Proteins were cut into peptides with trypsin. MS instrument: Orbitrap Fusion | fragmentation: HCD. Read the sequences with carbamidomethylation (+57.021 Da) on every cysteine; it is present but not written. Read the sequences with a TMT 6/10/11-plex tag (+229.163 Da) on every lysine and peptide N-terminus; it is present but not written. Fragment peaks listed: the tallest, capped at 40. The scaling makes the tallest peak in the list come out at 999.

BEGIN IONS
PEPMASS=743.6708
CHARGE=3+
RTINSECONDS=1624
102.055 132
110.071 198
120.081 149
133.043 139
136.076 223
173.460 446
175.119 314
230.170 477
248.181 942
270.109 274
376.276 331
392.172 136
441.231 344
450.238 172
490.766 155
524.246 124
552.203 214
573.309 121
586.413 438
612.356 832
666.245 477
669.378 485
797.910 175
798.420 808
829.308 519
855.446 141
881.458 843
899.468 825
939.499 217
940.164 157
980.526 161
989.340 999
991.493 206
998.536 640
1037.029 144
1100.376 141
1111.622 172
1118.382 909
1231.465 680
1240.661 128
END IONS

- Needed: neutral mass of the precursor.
  That works out to 2227.991 Da: (m/z − 1.00728) × 3.

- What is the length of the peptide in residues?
  A total of 17 residues.

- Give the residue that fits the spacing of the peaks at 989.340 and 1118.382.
  Peak-to-peak difference 129.042; matches glutamate (E), residue mass 129.043.

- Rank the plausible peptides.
  DGPLGETVLECYNCGCR (near certain, 99%)

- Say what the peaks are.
  immonium E (102.055) | immonium C(cam) (133.043) | immonium Y (136.076) | y1 (175.119) | tag ion (230.170) | y3 (392.172) | y4 (552.203) | b4 (612.356) | y5 (666.245) | b5 (669.378) | b6 (798.420) | y6 (829.308) | b7-H2O (881.458) | b7 (899.468) | b8-H2O (980.526) | y7 (989.340) | b8 (998.536) | y8-H2O (1100.376) | b9 (1111.622) | y8 (1118.382) | y9 (1231.465) | b10 (1240.661)

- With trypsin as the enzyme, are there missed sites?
  Missed sites: 0.

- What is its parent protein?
  Regulator of nonsense transcripts 1 (UPF1, Q92900), residues 173 to 189.

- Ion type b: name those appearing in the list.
  b4, b5, b6, b7, b8, b9 and b10.

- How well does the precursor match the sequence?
  theoretical_mz=743.6694; error=+1.9 ppm.